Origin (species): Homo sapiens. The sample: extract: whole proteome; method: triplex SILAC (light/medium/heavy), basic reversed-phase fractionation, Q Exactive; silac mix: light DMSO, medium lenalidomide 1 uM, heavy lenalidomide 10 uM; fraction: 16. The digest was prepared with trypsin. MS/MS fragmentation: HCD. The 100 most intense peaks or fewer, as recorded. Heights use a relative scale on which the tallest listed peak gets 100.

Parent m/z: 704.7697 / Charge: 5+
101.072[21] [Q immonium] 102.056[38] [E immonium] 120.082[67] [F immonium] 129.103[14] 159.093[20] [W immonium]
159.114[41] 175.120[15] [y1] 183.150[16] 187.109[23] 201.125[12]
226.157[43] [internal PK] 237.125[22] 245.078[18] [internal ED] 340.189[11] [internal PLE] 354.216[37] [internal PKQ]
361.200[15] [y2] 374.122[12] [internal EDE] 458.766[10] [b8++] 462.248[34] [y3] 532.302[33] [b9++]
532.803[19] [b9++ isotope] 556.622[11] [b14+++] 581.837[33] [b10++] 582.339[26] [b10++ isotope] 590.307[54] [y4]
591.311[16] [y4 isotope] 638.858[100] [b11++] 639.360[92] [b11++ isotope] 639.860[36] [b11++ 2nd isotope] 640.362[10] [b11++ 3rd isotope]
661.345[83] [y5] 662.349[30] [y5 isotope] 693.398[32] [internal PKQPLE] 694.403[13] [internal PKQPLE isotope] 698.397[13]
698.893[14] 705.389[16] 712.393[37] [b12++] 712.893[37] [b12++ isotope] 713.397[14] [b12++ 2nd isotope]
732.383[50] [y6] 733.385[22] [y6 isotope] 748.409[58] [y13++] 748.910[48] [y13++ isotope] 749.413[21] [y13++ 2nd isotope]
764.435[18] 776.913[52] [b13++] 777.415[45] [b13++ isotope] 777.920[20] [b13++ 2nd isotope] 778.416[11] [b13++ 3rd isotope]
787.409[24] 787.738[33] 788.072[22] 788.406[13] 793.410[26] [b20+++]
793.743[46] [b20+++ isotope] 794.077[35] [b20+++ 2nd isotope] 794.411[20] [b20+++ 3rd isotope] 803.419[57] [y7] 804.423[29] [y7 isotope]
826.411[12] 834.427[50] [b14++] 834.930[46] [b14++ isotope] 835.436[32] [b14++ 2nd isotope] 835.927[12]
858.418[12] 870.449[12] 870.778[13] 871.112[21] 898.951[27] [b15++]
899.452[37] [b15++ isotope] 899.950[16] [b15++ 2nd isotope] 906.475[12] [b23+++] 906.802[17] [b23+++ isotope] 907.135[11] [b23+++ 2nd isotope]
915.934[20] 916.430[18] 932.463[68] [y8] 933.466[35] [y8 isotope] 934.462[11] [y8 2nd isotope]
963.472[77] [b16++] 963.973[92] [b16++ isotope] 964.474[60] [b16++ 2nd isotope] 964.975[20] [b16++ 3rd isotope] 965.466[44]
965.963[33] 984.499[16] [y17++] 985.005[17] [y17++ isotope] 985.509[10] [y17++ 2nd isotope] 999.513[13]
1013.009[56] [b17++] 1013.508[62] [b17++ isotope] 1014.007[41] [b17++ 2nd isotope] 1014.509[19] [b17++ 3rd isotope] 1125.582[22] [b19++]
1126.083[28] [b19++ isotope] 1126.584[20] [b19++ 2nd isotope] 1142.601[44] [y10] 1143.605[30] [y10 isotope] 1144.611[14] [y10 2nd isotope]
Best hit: ARRPHNAIFVNFEDEEVPKQPLEAAAQTWR
How sure: secure
Other candidates: none in contention
Mods: none
Formula: C157H239N47O46
Precursor error: +8.9 ppm
Bonds covered: 20 of 29
Observed mass: 3518.812 Da